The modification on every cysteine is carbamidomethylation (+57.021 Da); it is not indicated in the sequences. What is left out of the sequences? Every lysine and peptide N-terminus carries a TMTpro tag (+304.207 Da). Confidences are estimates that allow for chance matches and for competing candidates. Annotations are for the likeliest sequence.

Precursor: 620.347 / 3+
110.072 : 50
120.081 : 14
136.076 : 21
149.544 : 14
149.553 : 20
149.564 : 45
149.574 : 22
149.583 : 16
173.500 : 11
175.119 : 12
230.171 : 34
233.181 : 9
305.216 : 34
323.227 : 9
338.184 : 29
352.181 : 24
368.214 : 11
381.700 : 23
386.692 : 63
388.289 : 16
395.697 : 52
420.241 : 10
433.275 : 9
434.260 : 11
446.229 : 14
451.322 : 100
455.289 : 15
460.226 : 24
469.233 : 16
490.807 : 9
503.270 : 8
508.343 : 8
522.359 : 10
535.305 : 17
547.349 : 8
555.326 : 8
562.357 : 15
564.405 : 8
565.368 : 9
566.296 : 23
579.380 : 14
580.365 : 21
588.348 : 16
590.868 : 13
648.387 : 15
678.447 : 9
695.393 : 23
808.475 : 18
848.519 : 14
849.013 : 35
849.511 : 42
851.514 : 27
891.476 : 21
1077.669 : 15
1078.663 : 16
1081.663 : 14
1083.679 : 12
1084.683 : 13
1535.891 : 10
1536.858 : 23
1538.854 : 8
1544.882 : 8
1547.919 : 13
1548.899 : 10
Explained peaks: whole tag (305.22) | b1 (434.26) | y1 (451.32) | b2 (535.31) | y2-NH3 (562.36) | y2 (579.38) | b3 (648.39) | b6-H2O (891.48)
Peptide: ETLSSSLEEQK - confident, 98%
Molecular formula: C67[13C]14H137N15[15N]4O29; Share of listed intensity explained: 18%; Protein: Thyroid hormone receptor interactor 11 (Trip11, B2RY51); Position in protein: 791-801; Protein's organism: Mus musculus; Measured neutral mass: 1858.019 Da; Stretches of unproven order: S4-E9

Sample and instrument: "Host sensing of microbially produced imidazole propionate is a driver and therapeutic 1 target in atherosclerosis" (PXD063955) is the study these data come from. The sample comes from Mus musculus. Digestion enzyme: trypsin. Instrument = Orbitrap Fusion; fragmentation = HCD.